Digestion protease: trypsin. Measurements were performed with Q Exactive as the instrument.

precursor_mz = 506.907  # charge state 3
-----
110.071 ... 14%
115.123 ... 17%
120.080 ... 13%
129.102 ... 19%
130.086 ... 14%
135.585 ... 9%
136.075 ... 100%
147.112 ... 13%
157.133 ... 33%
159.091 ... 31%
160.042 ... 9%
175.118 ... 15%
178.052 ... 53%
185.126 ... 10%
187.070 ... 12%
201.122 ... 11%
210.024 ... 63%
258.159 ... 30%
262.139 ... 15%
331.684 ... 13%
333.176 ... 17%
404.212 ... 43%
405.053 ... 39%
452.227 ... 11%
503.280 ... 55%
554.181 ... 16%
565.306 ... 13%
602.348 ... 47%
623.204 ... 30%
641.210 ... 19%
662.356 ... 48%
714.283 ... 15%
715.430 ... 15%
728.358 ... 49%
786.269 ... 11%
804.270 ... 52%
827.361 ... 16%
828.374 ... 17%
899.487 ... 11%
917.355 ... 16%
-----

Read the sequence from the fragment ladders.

Precursor neutral mass is 1517.699 Da (m/z 506.907, charge state 3+).

Reading from the C-terminal end, the y series starts at water plus a proton (19.018):
y1 147.112: +128.094 = K
y2 262.139: +115.027 = D
y3 333.176: +71.037 = A
y4 404.212: +71.036 = A
y5 503.280: +99.068 = V
y6 602.348: +99.068 = V
y7 715.430: +113.082 = L/I
What is left from the last y ion to MH+: 803.28 = an unassigned stretch

b ladder (N-terminus first), start = proton (1.007):
b ion 554.181: +553.174 = an unassigned stretch
b ion 641.210: +87.029 = S
b ion 804.270: +163.060 = Y
b ion 917.355: +113.085 = L/I

So far the sequence reads <gap 553.174>SYLVVAADK, with masses in place of the unread parts. L stands for leucine or isoleucine, which have the same mass.

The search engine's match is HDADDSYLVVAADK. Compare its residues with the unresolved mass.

- HDADD: calculated 553.177, observed 553.174
The whole peptide comes to 1517.700 Da, against 1517.699 measured.

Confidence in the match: 0.99
Annotation: {"147.11": "y1+", "262.14": "y2+", "333.18": "y3+", "404.21": "y4+", "503.28": "y5+", "602.35": "y6+", "715.43": "y7+", "554.18": "b5+", "641.21": "b6+", "804.27": "b7+", "917.36": "b8+", "129.10": "y1-H2O+", "130.09": "y1-NH3+", "623.20": "b6-H2O+", "786.27": "b7-H2O+", "187.07": "internal-DA", "110.07": "H immonium", "136.08": "Y immonium"}